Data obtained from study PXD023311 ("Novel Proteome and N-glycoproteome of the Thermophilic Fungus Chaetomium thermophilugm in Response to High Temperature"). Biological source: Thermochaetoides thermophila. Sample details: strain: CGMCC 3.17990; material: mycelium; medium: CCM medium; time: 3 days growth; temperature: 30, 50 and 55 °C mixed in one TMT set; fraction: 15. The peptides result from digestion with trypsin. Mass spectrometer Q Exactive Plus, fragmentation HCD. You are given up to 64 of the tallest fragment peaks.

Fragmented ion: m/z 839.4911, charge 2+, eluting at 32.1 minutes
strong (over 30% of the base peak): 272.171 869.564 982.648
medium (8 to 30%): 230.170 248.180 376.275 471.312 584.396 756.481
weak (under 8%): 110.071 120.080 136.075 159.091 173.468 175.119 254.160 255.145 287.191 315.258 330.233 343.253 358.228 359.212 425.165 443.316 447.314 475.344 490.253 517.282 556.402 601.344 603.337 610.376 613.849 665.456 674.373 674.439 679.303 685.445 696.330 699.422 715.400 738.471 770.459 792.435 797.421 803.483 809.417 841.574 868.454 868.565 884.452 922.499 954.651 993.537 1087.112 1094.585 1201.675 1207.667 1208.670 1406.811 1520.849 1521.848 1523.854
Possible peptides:
1. (tmt)-GALLTALLPPDDPR (very high, 99%)
Formula: C73[13C]4H129N18[15N]O22; Calculated monoisotopic mass: 1676.9664 Da; Mass error: +0.7 ppm; Matched intensity: 74%; Bonds covered: 10 of 13; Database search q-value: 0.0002; Protein: Carbohydrate kinase PfkB domain-containing protein (CTHT_0054230, G0SBN7); Residues: 702-715; Neutral mass: 1676.968 Da
Ions assigned: 175.119 [y1]; 272.171 [y2]; 696.330 [y6]; 809.417 [y7]; 922.499 [y8]; 993.537 [y9]; 1094.585 [y10]; 1207.667 [y11]; 287.191 [b1]; 358.228 [b2]; 471.312 [b3]; 584.396 [b4]; 685.445 [b5]; 756.481 [b6]; 869.564 [b7]; 982.648 [b8]; 1406.811 [b12]; 254.160 [y2-H2O]; 255.145 [y2-NH3]; 679.303 [y6-NH3]; 738.471 [b6-H2O]; 330.233 [a2]; 443.316 [a3]; 556.402 [a4]; 841.574 [a7]; 954.651 [a8]; 425.165 [int PPDD]; 230.170 [intact tag]; 1208.670 [y11 iso1]